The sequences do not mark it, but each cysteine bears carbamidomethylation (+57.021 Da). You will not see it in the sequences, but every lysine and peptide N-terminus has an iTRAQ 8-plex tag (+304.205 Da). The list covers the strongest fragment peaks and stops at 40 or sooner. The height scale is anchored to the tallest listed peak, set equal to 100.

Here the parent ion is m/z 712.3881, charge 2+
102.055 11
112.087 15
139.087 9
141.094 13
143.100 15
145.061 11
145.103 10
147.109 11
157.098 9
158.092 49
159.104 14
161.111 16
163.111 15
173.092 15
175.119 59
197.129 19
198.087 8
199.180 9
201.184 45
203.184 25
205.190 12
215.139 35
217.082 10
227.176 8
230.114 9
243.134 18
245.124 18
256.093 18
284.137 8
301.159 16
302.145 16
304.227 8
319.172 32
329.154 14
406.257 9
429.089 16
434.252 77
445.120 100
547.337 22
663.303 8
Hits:
  ELLTAGSEGSR - near certain
Modifications: only the fixed ones
Elemental formula: C52[13C]7H102N17[15N]O22
Precursor error: -0.3 ppm
Protein match: RCG49180 (Nopchap1, A6IFG8)
Measured neutral mass: 1422.762 Da
Residues whose order the peaks leave open: L3-T4, A5-E8, G9-S10
Peak annotations: 102.06 [immonium E]; 112.09 [immonium R-17]; 158.09 [y1-17]; 175.12 [y1]; 230.11 [internal TAG]; 245.12 [y2-17]; 301.16 [y3-18]; 302.15 [y3-17]; 319.17 [y3]; 406.26 [a1]; 434.25 [b1]; 547.34 [b2]; 663.30 [y7]

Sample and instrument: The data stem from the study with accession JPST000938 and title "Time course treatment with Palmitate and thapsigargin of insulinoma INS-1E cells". Biological source: Rattus rattus. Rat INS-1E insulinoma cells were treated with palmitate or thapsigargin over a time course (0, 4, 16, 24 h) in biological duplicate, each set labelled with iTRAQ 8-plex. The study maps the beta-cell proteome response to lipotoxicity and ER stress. The sample: material: INS-1E insulinoma cells; strain: INS-1E. enzyme=trypsin. These are HCD spectra acquired on LTQ Orbitrap Velos.